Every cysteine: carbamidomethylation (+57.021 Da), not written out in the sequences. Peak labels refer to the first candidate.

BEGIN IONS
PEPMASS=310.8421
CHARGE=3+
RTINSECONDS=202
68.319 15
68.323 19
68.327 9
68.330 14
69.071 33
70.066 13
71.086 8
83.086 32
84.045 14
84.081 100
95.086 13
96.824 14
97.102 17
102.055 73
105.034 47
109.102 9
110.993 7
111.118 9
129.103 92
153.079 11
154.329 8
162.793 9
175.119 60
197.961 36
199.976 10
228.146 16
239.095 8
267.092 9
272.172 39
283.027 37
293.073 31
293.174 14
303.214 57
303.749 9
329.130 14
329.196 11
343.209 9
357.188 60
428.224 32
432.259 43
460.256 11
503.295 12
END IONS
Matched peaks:
m/z 84.081: K-NH3 immonium
m/z 102.055: E immonium
m/z 357.188: b3
m/z 175.119: y1
m/z 303.214: y2
m/z 432.259: y3
m/z 428.224: b4
m/z 228.146: b2
m/z 84.045: E-H2O immonium
m/z 503.295: y4
m/z 329.196: a3
Best candidate: RAEAAEKR (secure)
Modifications: none
Matched intensity: 44%
Species: Homo sapiens
Observed mass: 929.504 Da
Residues whose order the peaks leave open: R1-A2

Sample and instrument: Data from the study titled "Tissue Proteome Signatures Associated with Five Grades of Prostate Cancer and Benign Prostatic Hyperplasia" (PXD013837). Source organism: Homo sapiens. Conditions of this sample: material: prostate tissue; clinical group: benign prostatic hyperplasia. The digesting enzyme was trypsin. The measurements used Q Exactive as the mass spectrometer and HCD for fragmentation.